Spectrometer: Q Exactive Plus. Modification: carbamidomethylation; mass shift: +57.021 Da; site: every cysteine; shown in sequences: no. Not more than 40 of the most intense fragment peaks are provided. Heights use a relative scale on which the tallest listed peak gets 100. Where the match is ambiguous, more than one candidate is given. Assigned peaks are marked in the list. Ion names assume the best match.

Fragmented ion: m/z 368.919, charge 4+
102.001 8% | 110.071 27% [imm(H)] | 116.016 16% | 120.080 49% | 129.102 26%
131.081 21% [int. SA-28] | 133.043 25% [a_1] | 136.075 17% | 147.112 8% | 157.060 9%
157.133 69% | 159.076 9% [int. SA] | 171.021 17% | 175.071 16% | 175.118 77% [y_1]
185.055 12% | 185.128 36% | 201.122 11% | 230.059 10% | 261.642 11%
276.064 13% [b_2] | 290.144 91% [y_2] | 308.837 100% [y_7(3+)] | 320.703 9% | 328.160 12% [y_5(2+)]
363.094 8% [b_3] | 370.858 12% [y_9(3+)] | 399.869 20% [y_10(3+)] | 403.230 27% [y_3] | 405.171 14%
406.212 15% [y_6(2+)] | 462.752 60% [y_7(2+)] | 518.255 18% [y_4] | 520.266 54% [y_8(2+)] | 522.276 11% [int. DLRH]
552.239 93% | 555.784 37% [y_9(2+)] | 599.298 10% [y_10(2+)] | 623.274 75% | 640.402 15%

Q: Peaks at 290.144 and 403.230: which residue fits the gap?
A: For a gap of 113.086, the match is leucine or isoleucine (L/I), with residue mass 113.084.

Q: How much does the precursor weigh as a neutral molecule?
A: Evaluating 4 × (m/z − 1.00728) gives 1471.647 Da.

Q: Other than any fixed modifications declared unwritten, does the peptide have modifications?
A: Negative.

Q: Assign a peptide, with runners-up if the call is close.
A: CDSADLRHDIDR
Conf.: 0.99

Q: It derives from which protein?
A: Bcl-2-associated transcription factor 1 (Bclaf1, Q8K019), residues 686 to 697.